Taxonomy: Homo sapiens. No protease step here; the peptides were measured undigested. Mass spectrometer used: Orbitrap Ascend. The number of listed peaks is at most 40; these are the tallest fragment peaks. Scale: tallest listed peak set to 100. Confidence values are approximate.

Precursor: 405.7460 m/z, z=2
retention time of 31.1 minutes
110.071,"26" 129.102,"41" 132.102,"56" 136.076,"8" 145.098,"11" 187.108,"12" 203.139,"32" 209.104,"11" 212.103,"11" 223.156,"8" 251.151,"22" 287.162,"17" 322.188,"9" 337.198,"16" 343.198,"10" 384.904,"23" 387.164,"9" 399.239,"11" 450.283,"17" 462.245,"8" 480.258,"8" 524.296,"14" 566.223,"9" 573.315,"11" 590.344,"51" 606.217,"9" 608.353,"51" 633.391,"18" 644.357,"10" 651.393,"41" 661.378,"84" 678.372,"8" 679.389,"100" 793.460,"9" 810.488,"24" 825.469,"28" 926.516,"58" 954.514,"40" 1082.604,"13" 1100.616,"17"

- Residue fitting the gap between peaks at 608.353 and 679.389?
  The distance between the peaks is 71.036, which fits the residue mass of alanine (A), 71.037.

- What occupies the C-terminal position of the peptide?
  L/I, leucine or isoleucine.

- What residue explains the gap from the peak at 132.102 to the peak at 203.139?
  The residue mass of alanine (A) is 71.037, which matches the gap of 71.037.

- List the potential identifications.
  KAHLGTAL (prob. 99%)

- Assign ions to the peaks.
  imm H (110.071), y1 (132.102), y2 (203.139), int. AH (209.104), int. HL-CO (223.156), int. HL (251.151), int. AHL (322.188), b3 (337.198), y4-H2O (343.198), b4 (450.283), b6-H2O (590.344), b6 (608.353), a7 (651.393), b7-H2O (661.378), b7 (679.389), p (810.488)